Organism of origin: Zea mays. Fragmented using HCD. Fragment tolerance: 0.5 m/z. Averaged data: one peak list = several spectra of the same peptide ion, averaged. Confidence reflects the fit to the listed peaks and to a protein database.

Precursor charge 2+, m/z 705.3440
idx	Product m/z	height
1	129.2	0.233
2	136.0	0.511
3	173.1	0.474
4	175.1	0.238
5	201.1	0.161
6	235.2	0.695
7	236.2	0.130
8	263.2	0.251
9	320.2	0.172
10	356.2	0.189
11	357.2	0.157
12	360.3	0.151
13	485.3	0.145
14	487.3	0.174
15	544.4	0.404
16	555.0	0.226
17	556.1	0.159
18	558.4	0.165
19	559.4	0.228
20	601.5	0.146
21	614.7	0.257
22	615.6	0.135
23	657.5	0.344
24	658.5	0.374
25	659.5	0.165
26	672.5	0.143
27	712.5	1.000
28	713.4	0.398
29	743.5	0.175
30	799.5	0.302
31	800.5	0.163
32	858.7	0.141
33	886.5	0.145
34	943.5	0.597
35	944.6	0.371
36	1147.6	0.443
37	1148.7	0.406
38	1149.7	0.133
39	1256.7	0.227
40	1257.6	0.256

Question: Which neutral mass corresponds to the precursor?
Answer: 1408.673 Da, obtained as 2 × (m/z − 1.00728).

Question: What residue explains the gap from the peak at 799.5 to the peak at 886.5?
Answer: gap=87.0; residue=serine (S); residue mass=87.0

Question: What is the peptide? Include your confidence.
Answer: YVGFGSSPAPSANR - 99%

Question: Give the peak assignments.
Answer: 175.1: y1 | 360.3: y3 | 544.4: y5 | 712.5: y7 | 799.5: y8 | 886.5: y9 | 943.5: y10 | 1147.6: y12 | 263.2: b2 | 320.2: b3 | 235.2: a2 | 713.4: y7 isotope | 800.5: y8 isotope | 944.6: y10 isotope | 1148.7: y12 isotope

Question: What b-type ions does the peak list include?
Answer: b2 and b3.

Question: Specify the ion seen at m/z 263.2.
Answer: The peak at m/z 263.2 comes from b2, that is, the first 2 residues (YV), charge 1+.